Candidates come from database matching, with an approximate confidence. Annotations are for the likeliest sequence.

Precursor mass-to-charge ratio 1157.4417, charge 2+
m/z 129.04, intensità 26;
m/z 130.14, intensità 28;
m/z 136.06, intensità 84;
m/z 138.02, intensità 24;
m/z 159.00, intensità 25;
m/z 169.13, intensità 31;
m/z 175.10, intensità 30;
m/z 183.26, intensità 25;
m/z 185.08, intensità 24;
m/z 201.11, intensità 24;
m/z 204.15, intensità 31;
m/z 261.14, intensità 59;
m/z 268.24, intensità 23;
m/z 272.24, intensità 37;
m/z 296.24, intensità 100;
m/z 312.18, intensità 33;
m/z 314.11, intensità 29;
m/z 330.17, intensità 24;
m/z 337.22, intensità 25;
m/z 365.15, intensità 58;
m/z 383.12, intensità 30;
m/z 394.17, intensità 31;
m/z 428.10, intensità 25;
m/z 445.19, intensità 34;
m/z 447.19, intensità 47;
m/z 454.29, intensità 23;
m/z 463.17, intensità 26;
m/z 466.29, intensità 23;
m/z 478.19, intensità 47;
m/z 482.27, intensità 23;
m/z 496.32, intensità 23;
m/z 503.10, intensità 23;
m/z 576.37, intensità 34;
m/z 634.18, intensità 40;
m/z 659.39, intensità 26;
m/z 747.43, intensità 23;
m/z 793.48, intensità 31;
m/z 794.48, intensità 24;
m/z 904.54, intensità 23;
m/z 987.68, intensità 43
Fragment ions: -
Sequences that fit: unassigned

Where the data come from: The sample was sourced from Mus musculus. Measured on Orbitrap Fusion Lumos. Expect fragment mass errors of up to 0.5 m/z.